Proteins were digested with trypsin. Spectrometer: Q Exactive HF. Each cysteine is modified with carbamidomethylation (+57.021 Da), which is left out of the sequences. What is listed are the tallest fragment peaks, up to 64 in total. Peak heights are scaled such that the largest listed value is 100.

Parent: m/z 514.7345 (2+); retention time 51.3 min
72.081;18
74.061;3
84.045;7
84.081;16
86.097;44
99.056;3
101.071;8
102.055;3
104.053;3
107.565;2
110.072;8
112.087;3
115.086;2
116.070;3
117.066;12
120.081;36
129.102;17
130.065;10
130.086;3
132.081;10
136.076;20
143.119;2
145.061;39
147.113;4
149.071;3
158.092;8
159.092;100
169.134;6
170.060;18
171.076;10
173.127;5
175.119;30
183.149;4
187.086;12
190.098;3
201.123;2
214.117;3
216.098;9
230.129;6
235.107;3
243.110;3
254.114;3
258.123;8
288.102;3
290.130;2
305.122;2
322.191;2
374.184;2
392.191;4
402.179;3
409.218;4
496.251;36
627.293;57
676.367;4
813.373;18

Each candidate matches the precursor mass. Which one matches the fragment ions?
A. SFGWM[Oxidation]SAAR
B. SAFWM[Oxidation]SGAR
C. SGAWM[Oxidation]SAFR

Answer: C
For the b and y ions, the match counts are 2 for A, 1 for B and 7 for C.

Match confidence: firm
Fragment ions: 159.092 -> immonium W, 627.293 -> y5, 145.061 -> b2, 120.081 -> immonium F, 175.119 -> y1, 813.373 -> y6, 117.066 -> a2, 216.098 -> b3, 158.092 -> y1-NH3, 258.123 -> int AW, 230.129 -> int AW-CO, 402.179 -> b4, 104.053 -> immonium M, 112.087 -> immonium R-NH3, 374.184 -> a4, 322.191 -> y2